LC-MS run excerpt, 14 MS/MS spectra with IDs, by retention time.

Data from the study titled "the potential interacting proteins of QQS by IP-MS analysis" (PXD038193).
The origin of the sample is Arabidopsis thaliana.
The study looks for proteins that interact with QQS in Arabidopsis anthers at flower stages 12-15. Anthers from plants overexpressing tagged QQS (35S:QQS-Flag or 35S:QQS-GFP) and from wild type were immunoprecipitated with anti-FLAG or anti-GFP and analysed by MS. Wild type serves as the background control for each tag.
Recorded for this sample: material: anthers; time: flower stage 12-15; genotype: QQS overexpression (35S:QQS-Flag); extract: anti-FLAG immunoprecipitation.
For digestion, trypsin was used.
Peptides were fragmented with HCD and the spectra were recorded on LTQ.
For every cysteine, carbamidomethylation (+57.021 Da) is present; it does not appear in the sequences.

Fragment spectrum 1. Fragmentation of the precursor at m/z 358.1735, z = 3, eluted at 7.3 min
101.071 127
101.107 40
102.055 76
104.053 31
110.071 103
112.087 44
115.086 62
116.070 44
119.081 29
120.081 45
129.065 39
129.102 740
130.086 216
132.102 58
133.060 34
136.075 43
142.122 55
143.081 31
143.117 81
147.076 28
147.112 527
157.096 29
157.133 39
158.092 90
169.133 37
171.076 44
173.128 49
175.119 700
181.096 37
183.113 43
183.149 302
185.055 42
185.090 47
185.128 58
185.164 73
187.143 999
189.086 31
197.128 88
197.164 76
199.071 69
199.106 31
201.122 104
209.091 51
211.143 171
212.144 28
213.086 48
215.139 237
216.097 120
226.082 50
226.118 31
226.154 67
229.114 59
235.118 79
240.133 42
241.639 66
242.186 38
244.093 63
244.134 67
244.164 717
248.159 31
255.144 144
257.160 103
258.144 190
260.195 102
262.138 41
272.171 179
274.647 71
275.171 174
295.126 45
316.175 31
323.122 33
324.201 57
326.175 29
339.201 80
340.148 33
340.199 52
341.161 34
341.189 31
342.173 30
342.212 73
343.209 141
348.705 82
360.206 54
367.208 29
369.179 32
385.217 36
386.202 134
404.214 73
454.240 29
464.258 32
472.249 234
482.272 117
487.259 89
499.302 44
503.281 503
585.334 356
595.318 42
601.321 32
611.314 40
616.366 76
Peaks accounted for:
147.112  y1
248.159  y2
385.217  y3
482.272  y4
241.639  y4^2
215.139  b2
129.102  y1-H2O
130.086  y1-NH3
116.070  y2-NH3^2
367.208  y3-H2O
464.258  y4-H2O
197.128  b2-H2O
187.143  a2
101.107  imm. K
110.071  imm. H
Hits:
- LTTCDPHTK 0.90

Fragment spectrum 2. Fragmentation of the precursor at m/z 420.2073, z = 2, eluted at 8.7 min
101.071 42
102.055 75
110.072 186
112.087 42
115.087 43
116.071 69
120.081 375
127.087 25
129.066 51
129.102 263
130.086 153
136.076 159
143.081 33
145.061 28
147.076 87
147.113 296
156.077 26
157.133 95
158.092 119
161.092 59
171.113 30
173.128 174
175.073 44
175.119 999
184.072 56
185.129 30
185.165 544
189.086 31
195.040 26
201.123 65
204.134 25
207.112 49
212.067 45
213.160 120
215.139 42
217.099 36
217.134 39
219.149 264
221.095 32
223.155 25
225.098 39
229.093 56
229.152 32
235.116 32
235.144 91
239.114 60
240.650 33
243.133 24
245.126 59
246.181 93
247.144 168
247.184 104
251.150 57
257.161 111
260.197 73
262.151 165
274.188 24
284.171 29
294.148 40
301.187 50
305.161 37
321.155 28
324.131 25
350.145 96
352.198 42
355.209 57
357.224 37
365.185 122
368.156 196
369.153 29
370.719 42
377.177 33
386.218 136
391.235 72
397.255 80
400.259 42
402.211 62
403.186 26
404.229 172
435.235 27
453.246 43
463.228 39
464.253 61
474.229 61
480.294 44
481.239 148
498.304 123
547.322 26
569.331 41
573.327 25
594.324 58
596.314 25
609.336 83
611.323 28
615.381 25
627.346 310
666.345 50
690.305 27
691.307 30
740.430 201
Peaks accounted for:
147.113  y1
294.148  y2
365.185  y3
464.253  y4
611.323  y5
229.093  b2
129.102  y1-H2O
130.086  y1-NH3
301.187  y3-CH4SO
547.322  y5-CH4SO
212.067  b2-NH3
120.081  imm. F
Hits:
- NNFVAM[+15.9949]K 0.90

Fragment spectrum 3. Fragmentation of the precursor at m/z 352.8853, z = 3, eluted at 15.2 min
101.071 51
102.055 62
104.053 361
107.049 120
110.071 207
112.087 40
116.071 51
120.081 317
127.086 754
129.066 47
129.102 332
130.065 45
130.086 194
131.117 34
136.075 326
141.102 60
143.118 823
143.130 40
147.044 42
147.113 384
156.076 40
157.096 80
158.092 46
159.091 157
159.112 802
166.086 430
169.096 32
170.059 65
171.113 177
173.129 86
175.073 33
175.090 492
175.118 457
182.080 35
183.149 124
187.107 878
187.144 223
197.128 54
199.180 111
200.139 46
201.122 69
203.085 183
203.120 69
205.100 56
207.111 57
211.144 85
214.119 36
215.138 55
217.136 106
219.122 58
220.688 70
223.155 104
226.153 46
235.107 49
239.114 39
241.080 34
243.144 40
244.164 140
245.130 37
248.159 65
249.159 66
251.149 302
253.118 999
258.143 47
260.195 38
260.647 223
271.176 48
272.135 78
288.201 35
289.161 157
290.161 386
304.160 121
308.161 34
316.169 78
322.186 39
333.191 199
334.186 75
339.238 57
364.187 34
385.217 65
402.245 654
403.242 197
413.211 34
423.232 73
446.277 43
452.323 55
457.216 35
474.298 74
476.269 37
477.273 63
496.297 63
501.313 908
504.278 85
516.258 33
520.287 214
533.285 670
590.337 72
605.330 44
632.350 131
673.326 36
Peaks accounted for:
175.118  y1
304.160  y2
504.278  y4
605.330  y5
226.153  b2
339.238  b3
452.323  b4
158.092  y1-NH3
385.217  y3-H2O
102.055  imm. E
112.087  imm. R-NH3
Hits:
- KPLITTVER 0.90

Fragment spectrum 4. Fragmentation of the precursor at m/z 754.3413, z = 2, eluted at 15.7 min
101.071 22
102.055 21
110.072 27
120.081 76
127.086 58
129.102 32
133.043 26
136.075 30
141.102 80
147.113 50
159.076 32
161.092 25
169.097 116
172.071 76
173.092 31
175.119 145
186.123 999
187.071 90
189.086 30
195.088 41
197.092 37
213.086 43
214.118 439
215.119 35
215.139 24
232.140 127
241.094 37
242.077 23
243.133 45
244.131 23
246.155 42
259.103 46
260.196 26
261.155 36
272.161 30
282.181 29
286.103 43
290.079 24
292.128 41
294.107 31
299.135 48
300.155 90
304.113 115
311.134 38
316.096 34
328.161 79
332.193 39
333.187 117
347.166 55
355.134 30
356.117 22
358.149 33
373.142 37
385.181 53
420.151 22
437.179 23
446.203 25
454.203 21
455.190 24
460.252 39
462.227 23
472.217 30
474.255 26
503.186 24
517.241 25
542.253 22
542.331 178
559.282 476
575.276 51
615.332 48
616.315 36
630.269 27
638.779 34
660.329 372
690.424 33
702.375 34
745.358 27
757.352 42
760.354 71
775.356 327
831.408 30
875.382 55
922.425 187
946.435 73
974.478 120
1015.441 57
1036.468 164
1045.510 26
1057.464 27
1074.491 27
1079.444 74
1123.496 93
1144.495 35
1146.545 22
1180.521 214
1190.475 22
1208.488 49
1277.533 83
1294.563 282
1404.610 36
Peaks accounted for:
175.119  y1
246.155  y2
333.187  y3
462.227  y4
559.282  y5
660.329  y6
775.356  y7
922.425  y8
1036.468  y9
1123.496  y10
1180.521  y11
1294.563  y12
214.118  b2
328.161  b3
385.181  b4
472.217  b5
542.253  y5-NH3
757.352  y7-H2O
1277.533  y12-NH3
638.779  y12-H2O^2
197.092  b2-NH3
311.134  b3-NH3
454.203  b5-H2O
455.190  b5-NH3
186.123  a2
159.076  int SA
172.071  int NG
241.094  int NGS-H2O
259.103  int NGS
102.055  imm. E
120.081  imm. F
215.119  b2 13C
Hits:
- NVNGSNFDTPESAR 0.99

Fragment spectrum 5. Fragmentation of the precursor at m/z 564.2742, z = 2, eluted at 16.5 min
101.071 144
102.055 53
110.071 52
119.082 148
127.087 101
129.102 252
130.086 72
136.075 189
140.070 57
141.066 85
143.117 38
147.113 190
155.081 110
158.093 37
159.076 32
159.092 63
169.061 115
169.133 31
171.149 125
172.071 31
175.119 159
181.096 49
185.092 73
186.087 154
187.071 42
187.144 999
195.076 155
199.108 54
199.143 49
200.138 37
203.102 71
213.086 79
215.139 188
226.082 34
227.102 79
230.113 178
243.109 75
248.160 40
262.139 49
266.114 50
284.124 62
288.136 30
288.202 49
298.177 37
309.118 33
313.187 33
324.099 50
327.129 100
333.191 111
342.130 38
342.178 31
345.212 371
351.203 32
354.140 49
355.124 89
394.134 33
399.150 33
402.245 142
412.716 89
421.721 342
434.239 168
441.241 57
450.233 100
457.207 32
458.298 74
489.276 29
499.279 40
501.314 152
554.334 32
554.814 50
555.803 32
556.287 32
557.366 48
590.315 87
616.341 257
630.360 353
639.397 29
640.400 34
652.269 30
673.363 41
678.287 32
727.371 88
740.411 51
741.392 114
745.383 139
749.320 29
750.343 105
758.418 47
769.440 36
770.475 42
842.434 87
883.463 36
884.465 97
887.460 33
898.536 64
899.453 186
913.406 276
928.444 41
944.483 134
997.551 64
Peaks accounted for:
147.113  y1
262.139  y2
590.315  y5
750.343  y6
913.406  y7
457.207  y7^2
215.139  b2
129.102  y1-H2O
130.086  y1-NH3
187.144  a2
136.075  imm. Y
Hits:
- TIYCTNIDK 0.99

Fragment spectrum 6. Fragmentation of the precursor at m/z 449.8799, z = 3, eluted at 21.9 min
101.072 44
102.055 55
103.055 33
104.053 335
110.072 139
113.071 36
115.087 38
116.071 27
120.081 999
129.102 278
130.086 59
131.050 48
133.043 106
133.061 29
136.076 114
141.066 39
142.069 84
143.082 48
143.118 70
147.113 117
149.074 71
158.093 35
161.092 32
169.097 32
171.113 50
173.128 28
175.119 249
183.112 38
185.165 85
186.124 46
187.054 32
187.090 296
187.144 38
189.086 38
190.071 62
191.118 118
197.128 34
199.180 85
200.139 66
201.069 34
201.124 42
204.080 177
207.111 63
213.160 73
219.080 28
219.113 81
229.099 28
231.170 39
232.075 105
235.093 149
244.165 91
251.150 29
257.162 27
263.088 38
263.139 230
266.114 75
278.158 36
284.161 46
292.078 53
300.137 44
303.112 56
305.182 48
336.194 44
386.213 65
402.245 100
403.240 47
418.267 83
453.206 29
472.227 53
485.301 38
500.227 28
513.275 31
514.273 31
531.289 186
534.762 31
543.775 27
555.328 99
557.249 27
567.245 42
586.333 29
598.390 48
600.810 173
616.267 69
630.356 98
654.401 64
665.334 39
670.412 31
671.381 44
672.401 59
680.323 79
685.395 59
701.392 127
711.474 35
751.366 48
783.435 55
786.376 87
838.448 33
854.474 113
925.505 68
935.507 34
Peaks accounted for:
147.113  y1
305.182  y3
418.267  y4
555.328  y5
783.435  y7
854.474  y8
925.505  y9
263.088  b2
129.102  y1-H2O
130.086  y1-NH3
116.071  y2-NH3^2
201.124  y4-NH3^2
534.762  y10-NH3^2
235.093  a2
102.055  imm. E
104.053  imm. M
110.072  imm. H
133.043  imm. C(cam)
Hits:
- MMCAAEVHLGTK 0.99

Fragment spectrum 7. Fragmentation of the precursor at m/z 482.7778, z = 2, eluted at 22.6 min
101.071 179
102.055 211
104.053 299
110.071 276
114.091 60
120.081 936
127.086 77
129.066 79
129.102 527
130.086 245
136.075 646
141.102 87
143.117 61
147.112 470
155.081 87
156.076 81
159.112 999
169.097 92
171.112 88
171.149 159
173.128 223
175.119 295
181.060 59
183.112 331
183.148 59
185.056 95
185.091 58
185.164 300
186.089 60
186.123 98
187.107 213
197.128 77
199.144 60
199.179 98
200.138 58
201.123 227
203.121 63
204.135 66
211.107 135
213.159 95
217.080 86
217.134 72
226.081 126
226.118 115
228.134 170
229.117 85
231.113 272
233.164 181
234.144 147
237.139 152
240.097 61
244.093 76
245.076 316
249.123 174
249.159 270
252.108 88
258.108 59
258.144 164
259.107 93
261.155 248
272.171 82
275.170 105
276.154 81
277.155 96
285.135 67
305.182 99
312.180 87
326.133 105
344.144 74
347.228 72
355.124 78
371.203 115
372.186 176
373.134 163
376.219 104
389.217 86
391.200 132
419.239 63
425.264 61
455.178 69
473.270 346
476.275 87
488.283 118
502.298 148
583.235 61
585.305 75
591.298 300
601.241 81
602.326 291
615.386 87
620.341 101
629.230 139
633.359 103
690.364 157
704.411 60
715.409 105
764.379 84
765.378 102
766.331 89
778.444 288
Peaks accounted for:
147.112  y1
275.170  y2
502.298  y4
615.386  y5
778.444  y6
187.107  b2
129.102  y1-H2O
130.086  y1-NH3
258.144  y2-NH3
169.097  b2-H2O
159.112  a2
101.071  imm. Q
136.075  imm. Y
Hits:
- SVYINIQK 0.95

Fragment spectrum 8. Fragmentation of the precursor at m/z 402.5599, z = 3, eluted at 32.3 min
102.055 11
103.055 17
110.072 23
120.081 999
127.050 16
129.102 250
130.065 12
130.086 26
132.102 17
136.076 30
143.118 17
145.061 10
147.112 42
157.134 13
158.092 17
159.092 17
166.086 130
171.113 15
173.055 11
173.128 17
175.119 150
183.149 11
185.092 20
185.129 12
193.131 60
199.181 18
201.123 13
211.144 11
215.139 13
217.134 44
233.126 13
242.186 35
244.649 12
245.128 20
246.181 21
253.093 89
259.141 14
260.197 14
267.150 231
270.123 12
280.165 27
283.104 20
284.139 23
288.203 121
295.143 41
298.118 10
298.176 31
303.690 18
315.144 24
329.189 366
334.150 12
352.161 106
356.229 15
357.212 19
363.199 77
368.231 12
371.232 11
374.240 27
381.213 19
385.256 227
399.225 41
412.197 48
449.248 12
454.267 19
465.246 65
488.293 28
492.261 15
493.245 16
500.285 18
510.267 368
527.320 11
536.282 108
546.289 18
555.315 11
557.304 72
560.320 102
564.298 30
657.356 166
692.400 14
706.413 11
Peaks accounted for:
175.119  y1
288.203  y2
385.256  y3
193.131  y3^2
500.285  y4
557.304  y5
253.093  b2
127.050  b2^2
352.161  b3
465.246  b4
233.126  b4^2
536.282  b5
158.092  y1-NH3
368.231  y3-NH3
334.150  b3-H2O
110.072  imm. H
Hits:
- DHVIALGDPLR 0.99

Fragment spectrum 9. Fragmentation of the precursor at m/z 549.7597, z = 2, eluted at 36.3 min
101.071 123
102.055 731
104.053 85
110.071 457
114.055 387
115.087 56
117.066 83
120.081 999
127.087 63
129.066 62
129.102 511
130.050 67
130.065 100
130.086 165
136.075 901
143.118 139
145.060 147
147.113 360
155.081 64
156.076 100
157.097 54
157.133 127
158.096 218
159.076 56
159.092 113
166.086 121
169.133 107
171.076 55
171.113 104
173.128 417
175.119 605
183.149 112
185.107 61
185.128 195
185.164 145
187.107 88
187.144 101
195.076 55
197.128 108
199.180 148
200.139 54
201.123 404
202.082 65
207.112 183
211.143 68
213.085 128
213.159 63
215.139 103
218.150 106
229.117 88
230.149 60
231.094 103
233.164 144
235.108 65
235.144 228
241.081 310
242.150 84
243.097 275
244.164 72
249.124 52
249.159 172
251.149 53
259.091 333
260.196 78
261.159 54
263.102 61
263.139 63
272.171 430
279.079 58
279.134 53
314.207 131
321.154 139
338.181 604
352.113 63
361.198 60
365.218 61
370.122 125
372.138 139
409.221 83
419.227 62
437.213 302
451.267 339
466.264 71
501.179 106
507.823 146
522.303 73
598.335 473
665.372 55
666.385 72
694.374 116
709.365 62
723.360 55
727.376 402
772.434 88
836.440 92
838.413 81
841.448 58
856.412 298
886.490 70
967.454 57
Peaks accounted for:
175.119  y1
338.181  y2
451.267  y3
598.335  y4
727.376  y5
856.412  y6
114.055  b1
243.097  b2
372.138  b3
501.179  b4
321.154  y2-NH3
709.365  y5-H2O
838.413  y6-H2O
967.454  y7-H2O
102.055  imm. E
120.081  imm. F
136.075  imm. Y
Hits:
- [+42.0106]-AEEEFIYR 0.99
Protein's organism: Arabidopsis thaliana

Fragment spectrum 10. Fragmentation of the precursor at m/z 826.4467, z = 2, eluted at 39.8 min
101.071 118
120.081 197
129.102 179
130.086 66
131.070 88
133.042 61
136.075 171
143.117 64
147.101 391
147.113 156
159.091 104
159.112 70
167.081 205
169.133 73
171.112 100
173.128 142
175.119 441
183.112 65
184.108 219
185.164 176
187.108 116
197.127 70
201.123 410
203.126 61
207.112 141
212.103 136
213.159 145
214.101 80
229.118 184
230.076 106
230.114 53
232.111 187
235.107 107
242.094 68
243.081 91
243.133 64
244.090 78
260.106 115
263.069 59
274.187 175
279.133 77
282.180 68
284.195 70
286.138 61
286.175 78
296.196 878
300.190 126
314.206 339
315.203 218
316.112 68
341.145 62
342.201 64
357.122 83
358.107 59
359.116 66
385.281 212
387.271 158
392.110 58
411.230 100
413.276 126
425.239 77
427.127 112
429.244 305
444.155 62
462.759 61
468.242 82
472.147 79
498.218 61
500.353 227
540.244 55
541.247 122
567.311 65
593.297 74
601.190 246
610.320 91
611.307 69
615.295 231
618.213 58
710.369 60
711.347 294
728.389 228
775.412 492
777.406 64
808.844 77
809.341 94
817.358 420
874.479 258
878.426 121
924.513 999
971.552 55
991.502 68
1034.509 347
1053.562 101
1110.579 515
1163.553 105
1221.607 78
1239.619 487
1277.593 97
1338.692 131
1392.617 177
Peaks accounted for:
147.113  y1
315.203  y3
429.244  y4
462.759  y9^2
1053.562  y10
1110.579  y11
1239.619  y12
1338.692  y13
201.123  b2
314.206  b3
413.276  b4
728.389  b7
924.513  b9
129.102  y1-H2O
130.086  y1-NH3
1221.607  y12-H2O
611.307  y12-H2O^2
183.112  b2-H2O
296.196  b3-H2O
710.369  b7-H2O
173.128  a2
385.281  a4
282.180  int SLV-H2O
286.138  int VEG
300.190  int SLV
316.112  int EGE
341.145  int ENP
342.201  int LVE
610.320  int PVLGEN
Hits:
- LSLVEGEPVLGENPAK 0.99
Looks chimeric with: QMDNECVCDLLVR (2+), giving y1 175.119, b2 260.106, y2 274.187, y3 387.271, y4 500.353, y6 775.412, y7 874.479, y8 1034.509, y9 1163.553, y10 1277.593, y11 1392.617

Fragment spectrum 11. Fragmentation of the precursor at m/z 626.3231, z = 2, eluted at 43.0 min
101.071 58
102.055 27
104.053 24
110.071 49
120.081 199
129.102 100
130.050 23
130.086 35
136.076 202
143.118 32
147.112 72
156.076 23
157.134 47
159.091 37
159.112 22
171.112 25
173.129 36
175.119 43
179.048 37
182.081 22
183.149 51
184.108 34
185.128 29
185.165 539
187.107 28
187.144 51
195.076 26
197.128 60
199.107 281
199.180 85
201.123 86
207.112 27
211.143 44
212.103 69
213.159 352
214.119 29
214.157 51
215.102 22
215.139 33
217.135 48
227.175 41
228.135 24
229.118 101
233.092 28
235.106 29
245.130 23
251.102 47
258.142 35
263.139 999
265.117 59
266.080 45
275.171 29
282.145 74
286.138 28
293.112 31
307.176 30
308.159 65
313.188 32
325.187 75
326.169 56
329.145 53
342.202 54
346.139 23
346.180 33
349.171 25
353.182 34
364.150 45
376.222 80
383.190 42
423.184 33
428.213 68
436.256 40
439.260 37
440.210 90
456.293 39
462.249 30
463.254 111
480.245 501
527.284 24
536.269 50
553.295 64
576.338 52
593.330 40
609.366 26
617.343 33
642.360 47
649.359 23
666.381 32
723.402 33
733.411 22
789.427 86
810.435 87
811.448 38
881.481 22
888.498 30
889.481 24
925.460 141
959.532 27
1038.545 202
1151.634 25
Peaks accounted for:
175.119  y1
456.293  y4
642.360  y6
789.427  y7
888.498  y8
959.532  y9
293.112  b2
364.150  b3
553.295  y10-NH3^2
346.139  b3-H2O
102.055  a1
265.117  a2
120.081  imm. F
136.076  imm. Y
Hits:
- EYAVFADIAPR 0.90
Looks chimeric with: VLLDSFISTQK (2+), giving y1 147.112, b2 213.159, y2 275.171, y3 376.222, y4 463.254, y5 576.338, y6 723.402, y7 810.435, y8 925.460, y9 1038.545, y10 1151.634

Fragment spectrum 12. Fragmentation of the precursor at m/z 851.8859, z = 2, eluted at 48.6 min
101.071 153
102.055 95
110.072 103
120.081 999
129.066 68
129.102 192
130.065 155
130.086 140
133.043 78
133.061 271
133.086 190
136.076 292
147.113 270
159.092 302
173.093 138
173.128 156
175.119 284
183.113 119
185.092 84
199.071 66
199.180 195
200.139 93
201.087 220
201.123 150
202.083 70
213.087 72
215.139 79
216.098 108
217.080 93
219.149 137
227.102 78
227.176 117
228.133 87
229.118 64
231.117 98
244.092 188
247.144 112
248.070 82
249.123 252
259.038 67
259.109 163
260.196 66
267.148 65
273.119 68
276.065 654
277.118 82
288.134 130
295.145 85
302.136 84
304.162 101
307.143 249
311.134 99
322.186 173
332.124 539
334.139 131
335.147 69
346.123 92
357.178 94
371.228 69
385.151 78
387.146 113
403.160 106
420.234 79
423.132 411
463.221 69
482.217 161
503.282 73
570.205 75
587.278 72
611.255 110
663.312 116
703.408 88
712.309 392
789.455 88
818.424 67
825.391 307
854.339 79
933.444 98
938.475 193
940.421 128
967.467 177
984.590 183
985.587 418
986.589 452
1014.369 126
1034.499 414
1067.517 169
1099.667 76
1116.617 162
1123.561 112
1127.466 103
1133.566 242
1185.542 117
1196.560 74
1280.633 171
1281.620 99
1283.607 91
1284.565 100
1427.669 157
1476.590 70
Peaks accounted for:
147.113  y1
260.196  y2
503.282  y4
818.424  y7
933.444  y8
1034.499  y9
1133.566  y10
1280.633  y11
276.065  b2
423.132  b3
570.205  b4
129.102  y1-H2O
130.086  y1-NH3
371.228  y3-NH3
248.070  a2
357.178  int LDQ
463.221  int FVTD
101.071  imm. Q
120.081  imm. F
133.043  imm. C(cam)
Hits:
- DCFFVTDDSLDQLK 0.99

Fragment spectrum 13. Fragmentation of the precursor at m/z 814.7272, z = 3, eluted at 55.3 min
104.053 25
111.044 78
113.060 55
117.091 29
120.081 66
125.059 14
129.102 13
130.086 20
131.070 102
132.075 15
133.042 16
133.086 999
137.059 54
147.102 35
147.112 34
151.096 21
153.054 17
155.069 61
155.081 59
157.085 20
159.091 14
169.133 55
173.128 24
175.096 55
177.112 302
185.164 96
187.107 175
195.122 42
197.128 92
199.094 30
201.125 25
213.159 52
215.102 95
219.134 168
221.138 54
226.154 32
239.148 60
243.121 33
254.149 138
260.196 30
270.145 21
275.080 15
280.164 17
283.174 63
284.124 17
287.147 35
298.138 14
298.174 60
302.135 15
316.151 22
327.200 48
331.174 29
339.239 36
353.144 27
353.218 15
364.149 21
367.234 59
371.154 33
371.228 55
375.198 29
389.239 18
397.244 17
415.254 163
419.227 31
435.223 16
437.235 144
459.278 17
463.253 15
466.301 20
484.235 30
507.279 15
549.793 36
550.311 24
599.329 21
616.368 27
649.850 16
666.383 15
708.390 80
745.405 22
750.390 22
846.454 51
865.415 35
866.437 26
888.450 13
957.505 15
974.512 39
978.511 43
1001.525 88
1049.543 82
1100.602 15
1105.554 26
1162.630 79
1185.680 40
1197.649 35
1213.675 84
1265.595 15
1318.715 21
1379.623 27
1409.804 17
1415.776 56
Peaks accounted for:
147.112  y1
260.196  y2
389.239  y3
195.122  y3^2
616.368  y5
745.405  y6
846.454  y7
974.512  y8
1105.554  y9
1265.595  y10
1379.623  y11
215.102  b2
302.135  b3
129.102  y1-H2O
130.086  y1-NH3
371.228  y3-H2O
599.329  y5-NH3
284.124  b3-H2O
371.154  b4-H2O
484.235  b5-H2O
187.107  a2
104.053  imm. M
120.081  imm. F
133.042  imm. C(cam)
Hits:
- DVSSLFTDVVNCMQTENLELK 0.99

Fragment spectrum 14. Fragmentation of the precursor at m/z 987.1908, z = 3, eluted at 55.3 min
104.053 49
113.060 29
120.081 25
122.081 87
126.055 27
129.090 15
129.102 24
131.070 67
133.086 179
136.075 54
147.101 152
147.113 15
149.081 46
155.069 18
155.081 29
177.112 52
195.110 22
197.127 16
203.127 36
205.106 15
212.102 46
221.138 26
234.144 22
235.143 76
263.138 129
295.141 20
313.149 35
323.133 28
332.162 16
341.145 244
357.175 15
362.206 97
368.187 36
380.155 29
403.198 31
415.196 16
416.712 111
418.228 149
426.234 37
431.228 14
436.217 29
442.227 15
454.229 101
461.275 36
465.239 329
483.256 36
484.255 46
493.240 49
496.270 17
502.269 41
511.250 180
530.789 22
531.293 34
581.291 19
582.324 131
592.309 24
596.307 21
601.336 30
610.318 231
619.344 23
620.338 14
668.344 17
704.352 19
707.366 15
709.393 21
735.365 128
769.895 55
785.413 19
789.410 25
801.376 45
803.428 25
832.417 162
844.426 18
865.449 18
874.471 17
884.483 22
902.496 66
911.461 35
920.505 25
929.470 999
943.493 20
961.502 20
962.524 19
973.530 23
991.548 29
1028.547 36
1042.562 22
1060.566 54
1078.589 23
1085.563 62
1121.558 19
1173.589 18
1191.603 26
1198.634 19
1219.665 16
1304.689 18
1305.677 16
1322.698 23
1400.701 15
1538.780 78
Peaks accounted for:
147.113  y1
234.144  y2
418.228  y4
581.291  y5
735.365  y7
368.187  y7^2
832.417  y8
416.712  y8^2
929.470  y9
465.239  y9^2
1028.547  y10
1085.563  y11
1198.634  y12
1538.780  y16
769.895  y16^2
263.138  b2
362.206  b3
461.275  b4
619.344  b6
920.505  b9
991.548  b10
1322.698  b13
129.102  y1-H2O
911.461  y9-H2O
601.336  b6-H2O
789.410  b8-H2O
902.496  b9-H2O
973.530  b10-H2O
1060.566  b11-H2O
1191.603  b12-H2O
1304.689  b13-H2O
235.143  a2
155.081  int PG
195.110  int PP
197.127  int VP
212.102  int PGG
332.162  int SML
341.145  int PGGE
357.175  int GGEL
403.198  int IASM
415.196  int PPGY
431.228  int SMLV
454.229  int PGGEL
511.250  int PGGELG
104.053  imm. M
136.075  imm. Y
Hits:
- YVVVSASTIASMLVPGGELGVPPPGYPSSK 0.99